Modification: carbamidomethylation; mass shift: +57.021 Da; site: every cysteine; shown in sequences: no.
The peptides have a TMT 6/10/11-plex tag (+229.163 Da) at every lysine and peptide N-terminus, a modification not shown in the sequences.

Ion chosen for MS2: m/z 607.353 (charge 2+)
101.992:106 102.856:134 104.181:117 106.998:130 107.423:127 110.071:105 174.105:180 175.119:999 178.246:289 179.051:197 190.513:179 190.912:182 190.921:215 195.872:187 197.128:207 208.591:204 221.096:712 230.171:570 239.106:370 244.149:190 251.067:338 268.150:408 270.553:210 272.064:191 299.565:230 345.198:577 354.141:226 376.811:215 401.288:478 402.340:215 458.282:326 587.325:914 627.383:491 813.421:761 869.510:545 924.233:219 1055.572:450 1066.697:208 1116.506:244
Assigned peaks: y1 175.119, y3 401.288, y5 627.383, y7 869.510, b1 345.198, b2 458.282, b3 587.325, b5 813.421, whole tag 230.171
Candidates:
- DLEPELLR - probable
Mods: only the fixed ones
Share of listed intensity explained: 45%
Bonds covered: 5 of 7
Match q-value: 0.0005
Protein's organism: Homo sapiens
Observed mass: 1212.691 Da

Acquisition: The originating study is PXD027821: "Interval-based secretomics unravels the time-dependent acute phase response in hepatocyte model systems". Sample source (organism): Homo sapiens. Sample details: material: secretome (cell culture supernatant). Enzyme used for proteolysis: trypsin. These spectra were measured on Q Exactive.